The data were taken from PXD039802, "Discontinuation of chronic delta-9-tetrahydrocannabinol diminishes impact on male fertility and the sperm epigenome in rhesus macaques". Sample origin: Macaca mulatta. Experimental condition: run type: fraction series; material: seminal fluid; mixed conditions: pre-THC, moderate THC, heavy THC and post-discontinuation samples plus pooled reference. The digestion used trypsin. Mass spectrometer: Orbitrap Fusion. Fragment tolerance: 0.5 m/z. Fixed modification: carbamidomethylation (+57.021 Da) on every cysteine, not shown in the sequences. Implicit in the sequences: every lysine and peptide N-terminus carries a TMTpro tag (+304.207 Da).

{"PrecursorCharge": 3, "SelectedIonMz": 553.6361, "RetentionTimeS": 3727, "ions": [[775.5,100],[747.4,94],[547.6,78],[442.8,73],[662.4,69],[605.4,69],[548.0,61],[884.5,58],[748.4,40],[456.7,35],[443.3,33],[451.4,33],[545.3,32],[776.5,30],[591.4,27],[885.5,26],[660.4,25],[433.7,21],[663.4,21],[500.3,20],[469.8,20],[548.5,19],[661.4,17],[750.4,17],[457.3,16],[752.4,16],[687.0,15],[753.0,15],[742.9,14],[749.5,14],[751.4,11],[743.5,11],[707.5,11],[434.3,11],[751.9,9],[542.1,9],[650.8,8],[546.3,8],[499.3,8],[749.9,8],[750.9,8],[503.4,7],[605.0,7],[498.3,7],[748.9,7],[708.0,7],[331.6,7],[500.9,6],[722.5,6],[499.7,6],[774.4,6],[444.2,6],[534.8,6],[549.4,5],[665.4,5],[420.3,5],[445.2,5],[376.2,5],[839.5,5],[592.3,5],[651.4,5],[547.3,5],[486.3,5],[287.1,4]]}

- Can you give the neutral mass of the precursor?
  1657.886 Da, from (m/z − 1.00728) × 3.

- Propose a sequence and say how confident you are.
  {"ASQALHSDWLAR": "99%"}

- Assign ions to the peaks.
  376.2	b_1
433.7	y_7-H2O(2+)
442.8	y_7(2+)
456.7	b_6(2+)
499.3	y_8(2+)
500.3	b_7(2+)
534.8	y_9(2+)
545.3	y_4
546.3	y_4 13C
547.6	p-H2O(3+)
591.4	b_3
592.3	b_3 13C
650.8	b_9(2+)
660.4	y_5
662.4	b_4
663.4	b_4 13C
707.5	b_10(2+)
742.9	b_11(2+)
747.4	y_6
748.4	y_6 13C
775.5	b_5
776.5	b_5 13C
884.5	y_7
885.5	y_7 13C

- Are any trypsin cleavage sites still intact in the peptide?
  The peptide contains none.

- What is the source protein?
  Aspartylglucosaminidase (EGK_16258, G7MSC8), residues 150 to 161 (shared; other genes: 1).

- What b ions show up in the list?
  b1, b3, b4, b5, b6, b7, b9, b10 and b11.

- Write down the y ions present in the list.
  y4, y5, y6, y7, y8 and y9.